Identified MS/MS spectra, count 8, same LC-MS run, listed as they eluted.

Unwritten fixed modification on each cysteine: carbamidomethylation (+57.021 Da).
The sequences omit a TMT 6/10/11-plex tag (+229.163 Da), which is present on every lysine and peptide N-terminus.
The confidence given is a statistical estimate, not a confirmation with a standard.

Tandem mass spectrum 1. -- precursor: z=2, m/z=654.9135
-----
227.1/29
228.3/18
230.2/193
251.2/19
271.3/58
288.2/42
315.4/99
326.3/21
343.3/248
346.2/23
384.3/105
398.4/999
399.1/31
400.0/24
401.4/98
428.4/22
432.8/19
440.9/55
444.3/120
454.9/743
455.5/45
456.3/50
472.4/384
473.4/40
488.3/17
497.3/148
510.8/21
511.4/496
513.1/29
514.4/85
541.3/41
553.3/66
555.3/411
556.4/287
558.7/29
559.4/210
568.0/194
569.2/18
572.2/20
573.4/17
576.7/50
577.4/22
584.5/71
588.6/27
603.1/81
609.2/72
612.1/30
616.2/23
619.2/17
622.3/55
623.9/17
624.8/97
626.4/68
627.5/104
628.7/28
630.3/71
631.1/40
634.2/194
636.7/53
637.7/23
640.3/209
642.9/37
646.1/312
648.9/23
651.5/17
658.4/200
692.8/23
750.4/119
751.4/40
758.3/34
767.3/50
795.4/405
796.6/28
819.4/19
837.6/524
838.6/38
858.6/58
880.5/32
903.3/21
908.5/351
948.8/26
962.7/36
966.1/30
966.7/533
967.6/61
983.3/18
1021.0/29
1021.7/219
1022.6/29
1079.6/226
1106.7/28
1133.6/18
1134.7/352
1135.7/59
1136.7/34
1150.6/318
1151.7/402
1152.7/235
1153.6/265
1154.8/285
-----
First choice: LESVHIILR - near certain, 99%
Molecular formula: C57[13C]4H106N15[15N]O15 | Mass error: -0.3 ppm | Backbone bonds with an ion: 8 of 8
Peaks accounted for:
- y2-NH3, 271.3
- y2, 288.2
- a1, 315.4
- b1, 343.3
- y3-NH3, 384.3
- b5²⁺, 398.4
- y3, 401.4
- a2, 444.3
- b6²⁺, 454.9
- b2, 472.4
- b2 13C, 473.4
- y4-NH3, 497.3
- b7²⁺, 511.4
- y4, 514.4
- b3-H2O, 541.3
- b3, 559.4
- b8²⁺, 568.0
- b4-H2O, 640.3
- p-H2O²⁺, 646.1
- b4, 658.4
- y6, 750.4
- y6 13C, 751.4
- b5, 795.4
- y7, 837.6
- y7 13C, 838.6
- b6, 908.5
- y8, 966.7
- y8 13C, 967.6
- b7, 1021.7
- b7 13C, 1022.6
- b8, 1134.7
- b8 13C, 1135.7

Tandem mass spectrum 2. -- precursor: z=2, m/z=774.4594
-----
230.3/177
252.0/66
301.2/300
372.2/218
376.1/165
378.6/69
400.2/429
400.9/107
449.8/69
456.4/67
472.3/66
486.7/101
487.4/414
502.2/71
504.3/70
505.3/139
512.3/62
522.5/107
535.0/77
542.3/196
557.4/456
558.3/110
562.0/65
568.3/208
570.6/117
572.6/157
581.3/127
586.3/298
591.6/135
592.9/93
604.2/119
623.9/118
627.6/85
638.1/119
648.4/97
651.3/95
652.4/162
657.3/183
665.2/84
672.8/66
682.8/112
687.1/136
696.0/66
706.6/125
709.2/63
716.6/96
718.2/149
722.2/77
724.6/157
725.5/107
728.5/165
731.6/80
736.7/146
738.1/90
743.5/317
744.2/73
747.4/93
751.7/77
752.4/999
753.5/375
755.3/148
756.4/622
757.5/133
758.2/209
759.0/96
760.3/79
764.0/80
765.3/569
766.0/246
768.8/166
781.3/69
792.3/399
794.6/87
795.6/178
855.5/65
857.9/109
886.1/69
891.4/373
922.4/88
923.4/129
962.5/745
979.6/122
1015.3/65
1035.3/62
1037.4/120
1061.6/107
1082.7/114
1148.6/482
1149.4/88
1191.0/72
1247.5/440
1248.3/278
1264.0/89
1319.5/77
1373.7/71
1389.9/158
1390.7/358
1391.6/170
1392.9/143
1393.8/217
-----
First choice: AVSVAVVNLQYR - near certain, 99%
Molecular formula: C67[13C]4H119N18[15N]O19 | Mass error: +0.5 ppm | Backbone bonds with an ion: 9 of 11 | Protein: Protoporphyrinogen oxidase (Ppox, P51175) | Organism: Mus musculus
Peaks accounted for:
- b1, 301.2
- a2, 372.2
- b2, 400.2
- b3, 487.4
- b4-H2O, 568.3
- b4, 586.3
- b5, 657.3
- b6, 756.4
- b6 13C, 757.5
- p-H2O²⁺, 765.3
- y6, 792.3
- b7, 855.5
- y7, 891.4
- y8, 962.5
- y9, 1061.6
- b9, 1082.7
- y10, 1148.6
- y11, 1247.5
- b11, 1373.7

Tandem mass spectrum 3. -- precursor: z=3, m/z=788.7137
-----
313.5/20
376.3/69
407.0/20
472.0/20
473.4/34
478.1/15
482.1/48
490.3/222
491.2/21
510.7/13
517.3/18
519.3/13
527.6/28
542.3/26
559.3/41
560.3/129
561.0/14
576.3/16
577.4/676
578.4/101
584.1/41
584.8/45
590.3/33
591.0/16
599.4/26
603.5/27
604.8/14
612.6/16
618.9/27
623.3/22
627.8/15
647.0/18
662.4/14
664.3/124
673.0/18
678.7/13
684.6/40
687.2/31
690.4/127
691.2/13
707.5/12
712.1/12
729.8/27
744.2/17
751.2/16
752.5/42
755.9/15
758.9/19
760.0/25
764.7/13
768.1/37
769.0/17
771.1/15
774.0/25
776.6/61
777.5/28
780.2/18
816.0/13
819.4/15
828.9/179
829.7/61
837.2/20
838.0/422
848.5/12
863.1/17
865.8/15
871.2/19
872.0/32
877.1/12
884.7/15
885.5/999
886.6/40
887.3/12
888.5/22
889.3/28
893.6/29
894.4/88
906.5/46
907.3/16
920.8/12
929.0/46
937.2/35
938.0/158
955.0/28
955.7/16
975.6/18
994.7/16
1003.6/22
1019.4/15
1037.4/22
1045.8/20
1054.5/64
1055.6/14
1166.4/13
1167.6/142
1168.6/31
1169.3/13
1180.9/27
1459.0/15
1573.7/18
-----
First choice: GTEDYCVICMDTISNK - near certain, 99%
Molecular formula: C93[13C]8H164N22[15N]2O34S3 | Mass error: -0.9 ppm | Backbone bonds with an ion: 8 of 15 | Protein: E3 ubiquitin-protein ligase DTX3L (Dtx3l, Q3UIR3) | Organism: Mus musculus
Peaks accounted for:
- y1, 376.3
- y2, 490.3
- y2 13C, 491.2
- y3-H2O, 559.3
- y3-NH3, 560.3
- y3, 577.4
- y3 13C, 578.4
- y8-H2O²⁺, 590.3
- y8²⁺, 599.4
- b9²⁺, 664.3
- y4, 690.4
- y4 13C, 691.2
- b10²⁺, 729.8
- b12-H2O²⁺, 828.9
- b12²⁺, 838.0
- b13-H2O²⁺, 885.5
- y6-H2O, 888.5
- b13²⁺, 894.4
- y6, 906.5
- b14-H2O²⁺, 929.0
- b14²⁺, 938.0
- b7, 1054.5
- b7 13C, 1055.6
- b8, 1167.6
- b8 13C, 1168.6

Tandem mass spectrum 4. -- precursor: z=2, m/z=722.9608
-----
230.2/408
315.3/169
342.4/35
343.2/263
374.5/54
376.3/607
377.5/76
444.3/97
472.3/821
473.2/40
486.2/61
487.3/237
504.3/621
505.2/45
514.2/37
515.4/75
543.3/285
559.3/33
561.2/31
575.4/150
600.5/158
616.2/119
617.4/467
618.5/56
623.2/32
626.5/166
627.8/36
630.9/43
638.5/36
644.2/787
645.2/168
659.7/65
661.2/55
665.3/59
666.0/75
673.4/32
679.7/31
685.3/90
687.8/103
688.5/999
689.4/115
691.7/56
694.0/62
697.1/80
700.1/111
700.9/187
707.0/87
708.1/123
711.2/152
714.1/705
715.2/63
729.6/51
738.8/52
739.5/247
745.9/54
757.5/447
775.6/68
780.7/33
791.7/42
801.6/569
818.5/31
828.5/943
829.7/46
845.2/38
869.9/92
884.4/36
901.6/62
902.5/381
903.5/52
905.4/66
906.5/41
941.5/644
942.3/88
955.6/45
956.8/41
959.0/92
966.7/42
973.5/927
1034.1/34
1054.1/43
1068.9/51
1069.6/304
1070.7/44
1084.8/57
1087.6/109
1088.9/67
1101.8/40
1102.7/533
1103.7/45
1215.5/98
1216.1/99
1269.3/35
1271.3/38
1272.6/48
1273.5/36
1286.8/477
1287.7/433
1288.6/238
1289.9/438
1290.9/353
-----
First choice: LEATLALQK - near certain, 99%
Molecular formula: C60[13C]8H119N13[15N]2O18 | Mass error: +0.3 ppm | Backbone bonds with an ion: 8 of 8 | Protein: Spectrin beta chain, erythrocytic (Sptb, P15508) | Organism: Mus musculus
Peaks accounted for:
- a1, 315.3
- b1, 343.2
- y1, 376.3
- a2, 444.3
- b2, 472.3
- b2 13C, 473.2
- y2-H2O, 486.2
- y2-NH3 or y7²⁺, 487.3
- y2, 504.3
- y2 13C, 505.2
- a3, 515.4
- b3, 543.3
- y3, 617.4
- y3 13C, 618.5
- b4, 644.2
- b4 13C, 645.2
- y4, 688.5
- y4 13C, 689.4
- p-H2O²⁺, 714.1
- b5-H2O, 739.5
- b5, 757.5
- y5, 801.6
- b6, 828.5
- y6, 902.5
- y6 13C, 903.5
- b7, 941.5
- y7-H2O, 955.6
- y7, 973.5
- b8, 1069.6
- b8 13C, 1070.7
- y8, 1102.7
- y8 13C, 1103.7

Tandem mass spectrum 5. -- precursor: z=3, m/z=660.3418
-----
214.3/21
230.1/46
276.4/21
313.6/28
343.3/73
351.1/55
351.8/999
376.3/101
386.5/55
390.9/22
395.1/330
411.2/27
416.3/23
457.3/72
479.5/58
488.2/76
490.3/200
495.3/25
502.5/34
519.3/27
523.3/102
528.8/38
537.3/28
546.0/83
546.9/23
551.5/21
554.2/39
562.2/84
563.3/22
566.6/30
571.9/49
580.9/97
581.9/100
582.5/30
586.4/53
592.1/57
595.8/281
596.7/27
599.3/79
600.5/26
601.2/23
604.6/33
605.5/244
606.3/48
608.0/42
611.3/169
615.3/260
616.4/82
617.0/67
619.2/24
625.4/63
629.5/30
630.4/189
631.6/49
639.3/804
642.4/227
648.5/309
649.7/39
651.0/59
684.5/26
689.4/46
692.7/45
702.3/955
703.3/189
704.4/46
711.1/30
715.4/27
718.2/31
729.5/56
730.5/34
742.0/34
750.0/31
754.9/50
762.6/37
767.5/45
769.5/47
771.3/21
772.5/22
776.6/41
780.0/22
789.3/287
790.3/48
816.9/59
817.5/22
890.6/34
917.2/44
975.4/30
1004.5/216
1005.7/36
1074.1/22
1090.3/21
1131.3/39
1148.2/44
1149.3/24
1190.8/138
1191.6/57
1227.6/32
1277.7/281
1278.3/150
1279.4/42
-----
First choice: IIWSCDWSPDNK - near certain, 99%
Molecular formula: C84[13C]8H137N19[15N]2O25S | Mass error: +0.6 ppm | Backbone bonds with an ion: 10 of 11 | Protein: Elongator complex protein 2 (Elp2, Q91WG4) | Organism: Mus musculus
Peaks accounted for:
- b1, 343.3
- y4²⁺, 351.8
- y1, 376.3
- y5²⁺, 395.1
- y2, 490.3
- y7²⁺, 546.0
- b7²⁺, 595.8
- y3, 605.5
- y3 13C, 606.3
- b8-H2O²⁺, 630.4
- b8²⁺, 639.3
- b3, 642.4
- y4, 702.3
- y4 13C, 703.3
- b4, 729.5
- b4 13C, 730.5
- y5, 789.3
- y5 13C, 790.3
- b6, 1004.5
- b6 13C, 1005.7
- b7, 1190.8
- b7 13C, 1191.6
- b8, 1277.7

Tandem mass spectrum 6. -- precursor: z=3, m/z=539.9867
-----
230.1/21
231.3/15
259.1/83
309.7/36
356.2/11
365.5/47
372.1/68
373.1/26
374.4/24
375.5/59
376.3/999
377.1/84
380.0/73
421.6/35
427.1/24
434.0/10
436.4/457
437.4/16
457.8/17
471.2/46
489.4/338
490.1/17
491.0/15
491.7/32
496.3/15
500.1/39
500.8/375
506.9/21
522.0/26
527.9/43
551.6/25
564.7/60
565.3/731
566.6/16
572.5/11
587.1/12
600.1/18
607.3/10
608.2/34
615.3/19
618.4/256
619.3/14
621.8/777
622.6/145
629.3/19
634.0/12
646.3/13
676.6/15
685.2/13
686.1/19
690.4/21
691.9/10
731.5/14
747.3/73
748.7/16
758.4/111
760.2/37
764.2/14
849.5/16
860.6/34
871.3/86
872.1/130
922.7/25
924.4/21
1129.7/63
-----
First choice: SALQELEELK - near certain, 99%
Molecular formula: C66[13C]8H126N14[15N]2O23 | Mass error: -0.5 ppm | Backbone bonds with an ion: 5 of 9
Peaks accounted for:
- y3²⁺, 309.7
- y4²⁺, 374.4
- y1, 376.3
- y1 13C, 377.1
- b6²⁺, 436.4
- y2, 489.4
- b7-H2O²⁺, 491.7
- b7²⁺, 500.8
- b8²⁺, 565.3
- y3, 618.4
- y3 13C, 619.3
- b9²⁺, 621.8
- b5, 758.4
- y5, 860.6
- b6, 871.3
- b8, 1129.7

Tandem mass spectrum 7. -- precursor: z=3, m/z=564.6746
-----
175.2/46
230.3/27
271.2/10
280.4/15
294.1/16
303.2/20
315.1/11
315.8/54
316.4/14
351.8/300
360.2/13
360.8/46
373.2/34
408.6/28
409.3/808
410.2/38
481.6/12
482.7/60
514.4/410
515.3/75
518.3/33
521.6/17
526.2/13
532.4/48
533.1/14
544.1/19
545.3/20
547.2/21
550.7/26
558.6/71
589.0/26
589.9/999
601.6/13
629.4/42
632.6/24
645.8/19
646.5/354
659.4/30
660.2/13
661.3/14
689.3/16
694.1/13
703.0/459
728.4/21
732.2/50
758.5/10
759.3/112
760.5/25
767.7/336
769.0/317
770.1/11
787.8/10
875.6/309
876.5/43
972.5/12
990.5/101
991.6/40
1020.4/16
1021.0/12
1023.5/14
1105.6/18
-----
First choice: KDDFVDLLLR - near certain, 99%
Molecular formula: C72[13C]8H132N16[15N]2O21 | Mass error: -0.2 ppm | Backbone bonds with an ion: 9 of 9 | Protein: Serine/threonine-protein phosphatase 6 regulatory subunit 1 (Ppp6r1, Q7TSI3) | Organism: Mus musculus
Peaks accounted for:
- y1, 175.2
- b2²⁺, 351.8
- b3²⁺, 409.3
- y4, 514.4
- y4 13C, 515.3
- b5²⁺, 532.4
- b6²⁺, 589.9
- y5, 629.4
- b7²⁺, 646.5
- b8²⁺, 703.0
- y6, 728.4
- b9²⁺, 759.3
- y7, 875.6
- y7 13C, 876.5
- y8, 990.5
- y8 13C, 991.6
- y9, 1105.6

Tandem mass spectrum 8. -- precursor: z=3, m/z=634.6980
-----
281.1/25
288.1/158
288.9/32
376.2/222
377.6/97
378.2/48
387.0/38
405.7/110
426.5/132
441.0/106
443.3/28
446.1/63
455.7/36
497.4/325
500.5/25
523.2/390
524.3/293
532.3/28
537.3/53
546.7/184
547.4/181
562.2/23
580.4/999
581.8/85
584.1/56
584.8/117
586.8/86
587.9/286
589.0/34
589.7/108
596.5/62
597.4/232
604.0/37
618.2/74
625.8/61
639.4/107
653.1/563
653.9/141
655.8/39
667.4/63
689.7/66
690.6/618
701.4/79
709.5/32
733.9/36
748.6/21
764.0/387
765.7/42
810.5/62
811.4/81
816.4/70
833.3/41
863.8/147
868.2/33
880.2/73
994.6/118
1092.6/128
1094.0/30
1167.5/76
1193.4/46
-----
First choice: LIM[+15.9949]NYLVTEGFK - near certain, 99%
Molecular formula: C83[13C]8H146N16[15N]2O23S | Mass error: -0.9 ppm | Backbone bonds with an ion: 6 of 11
Peaks accounted for:
- y1, 376.2
- y5²⁺, 405.7
- b6²⁺, 497.4
- y2, 523.2
- b7²⁺, 546.7
- y3, 580.4
- y8-NH3²⁺ or y8-H2O²⁺, 584.8
- b8²⁺, 597.4
- b9-H2O²⁺, 653.1
- b10²⁺, 690.6
- y4, 709.5
- b11²⁺, 764.0
- y5, 810.5
- b7, 1092.6

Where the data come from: The study's record names Homo sapiens and Mus musculus. The study asks how the CTLH (GID) ubiquitin ligase complex, directed by YPEL5, eliminates RNA-regulatory proteins during late erythropoiesis. These runs are the 12 basic reversed-phase fractions of one TMT-multiplexed proteomics experiment on sorted blood reticulocytes, apparently comparing mice deficient in UBE2H or MAEA (CTLH pathway components) with controls. Sorted reticulocytes lysed in urea, reduced/alkylated, chloroform-methanol precipitated, Trypsin/LysC digested, TMT labeled, pooled, basic pH reversed-phase fractionated (12 fractions), nanoLC on Accucore C18, Orbitrap Lumos/Ascend with FAIMS in SPS-MS3 mode. Experimental condition: material: sorted blood reticulocytes; method: TMT multiplexed, SPS-MS3 with FAIMS; fraction: BPRP fraction 02. Enzymatic digestion was performed using trypsin. The fragmentation method was CID. Fragment masses are of low resolution, good to about 0.5 m/z.